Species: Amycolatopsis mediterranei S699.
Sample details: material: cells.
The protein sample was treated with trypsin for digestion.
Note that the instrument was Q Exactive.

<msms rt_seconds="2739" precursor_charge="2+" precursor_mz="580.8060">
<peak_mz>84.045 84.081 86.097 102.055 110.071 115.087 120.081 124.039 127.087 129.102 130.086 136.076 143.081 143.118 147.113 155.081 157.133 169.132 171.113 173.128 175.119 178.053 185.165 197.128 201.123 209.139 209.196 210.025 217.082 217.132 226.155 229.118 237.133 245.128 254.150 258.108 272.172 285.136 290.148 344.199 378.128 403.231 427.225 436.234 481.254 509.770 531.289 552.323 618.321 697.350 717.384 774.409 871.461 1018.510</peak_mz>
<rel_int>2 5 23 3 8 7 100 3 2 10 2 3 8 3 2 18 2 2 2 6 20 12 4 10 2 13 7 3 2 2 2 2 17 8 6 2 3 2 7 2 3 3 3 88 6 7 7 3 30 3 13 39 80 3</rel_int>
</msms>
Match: AAFPGVSQIDR
How sure: 0.99
Other contenders: none in contention
Mods: none
Chemical formula: C51H81N15O16
Error: -1.0 ppm
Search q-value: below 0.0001
Species: Amycolatopsis mediterranei
Ion assignments: immonium Q-17 = 84.045; immonium L/I = 86.097; a2 = 115.087; immonium F = 120.081; int(PG-28) = 127.087; b2 = 143.081; int(PG) = 155.081; y1 = 175.119; int(ID-28) = 201.123; int(FP-28) = 217.132; int(ID) = 229.118; int(FP) = 245.128; int(PGV) = 254.150; b3 = 290.148; y3 = 403.231; y8-18^2 = 427.225; y8^2 = 436.234; y9^2 = 509.770; y4 = 531.289; y5 = 618.321; y6 = 717.384; y7 = 774.409; b9 = 871.461